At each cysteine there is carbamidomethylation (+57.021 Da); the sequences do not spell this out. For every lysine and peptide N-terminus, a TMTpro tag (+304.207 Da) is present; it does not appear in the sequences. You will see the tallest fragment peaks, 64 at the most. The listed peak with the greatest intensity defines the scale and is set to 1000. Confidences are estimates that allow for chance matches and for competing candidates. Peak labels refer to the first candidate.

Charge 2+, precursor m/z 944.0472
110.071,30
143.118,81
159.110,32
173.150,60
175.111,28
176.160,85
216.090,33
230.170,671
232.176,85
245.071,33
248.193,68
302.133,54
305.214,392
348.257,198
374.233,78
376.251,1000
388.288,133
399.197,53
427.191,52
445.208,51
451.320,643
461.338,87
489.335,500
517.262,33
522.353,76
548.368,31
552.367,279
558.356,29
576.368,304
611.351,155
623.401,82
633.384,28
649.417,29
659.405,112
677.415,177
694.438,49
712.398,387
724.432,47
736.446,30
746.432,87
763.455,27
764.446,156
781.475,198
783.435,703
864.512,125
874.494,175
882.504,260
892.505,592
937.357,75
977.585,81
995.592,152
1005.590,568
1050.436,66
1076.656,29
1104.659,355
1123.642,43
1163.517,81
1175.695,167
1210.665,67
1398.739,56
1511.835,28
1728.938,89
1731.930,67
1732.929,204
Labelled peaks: 451.320 y1, 552.367 y2, 712.398 y3, 783.435 y4, 882.504 y5, 995.592 y6, 1123.642 y7, 1511.835 y11, 376.251 b1, 489.335 b2, 576.368 b3, 677.415 b4, 764.446 b5, 892.505 b6, 1005.590 b7, 1104.659 b8, 1175.695 b9, 977.585 y6-H2O, 558.356 b3-H2O, 659.405 b4-H2O, 746.432 b5-H2O, 874.494 b6-H2O, 348.257 a1, 461.338 a2, 548.368 a3, 649.417 a4, 864.512 a6, 1076.656 a8, 305.214 tag ion
Peptide candidates:
1. ALSTSQLVACTK: near certain
Mods: only the fixed ones | Precursor mass error: +0.3 ppm | Cleavages seen: 11 of 11 | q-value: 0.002 | Protein: Talin-1 (TLN1, Q9Y490) | Observed mass: 1886.080 Da | Termini: one end was not made by the enzyme | Residues the ladder does not order: none

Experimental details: Organism: Homo sapiens. The sample: strain: HepaRG. Enzyme used for proteolysis: trypsin.